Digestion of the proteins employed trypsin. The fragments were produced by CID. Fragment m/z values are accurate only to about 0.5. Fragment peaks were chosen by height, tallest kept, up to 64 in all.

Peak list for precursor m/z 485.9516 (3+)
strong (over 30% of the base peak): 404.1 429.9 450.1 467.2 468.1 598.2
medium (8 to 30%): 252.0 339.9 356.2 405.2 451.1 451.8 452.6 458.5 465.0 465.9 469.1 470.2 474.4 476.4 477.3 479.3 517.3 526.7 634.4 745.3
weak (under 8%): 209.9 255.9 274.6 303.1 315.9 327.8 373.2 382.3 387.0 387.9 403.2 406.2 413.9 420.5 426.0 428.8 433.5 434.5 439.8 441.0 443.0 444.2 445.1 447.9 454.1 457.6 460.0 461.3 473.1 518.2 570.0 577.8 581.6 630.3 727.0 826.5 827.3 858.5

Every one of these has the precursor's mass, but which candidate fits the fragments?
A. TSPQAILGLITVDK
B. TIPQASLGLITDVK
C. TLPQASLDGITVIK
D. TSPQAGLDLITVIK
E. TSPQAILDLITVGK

E fits best. The number of matched b and y ions is 7 for A, 7 for B, 11 for C, 4 for D and 13 for E.

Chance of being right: 99%
Ions assigned:
468.1,b5-NH3
467.2,b5-H2O
404.1,y4
429.9,y8 2+
598.2,b6
477.3,y9-H2O 2+
517.3,y5
469.1,b5-NH3 isotope
745.3,y7
526.7,b10 2+
634.4,y12 2+
356.2,b7 2+
405.2,y4 isotope
858.5,y8
373.2,y7 2+
303.1,y3
826.5,b8
630.3,y6
518.2,y5 isotope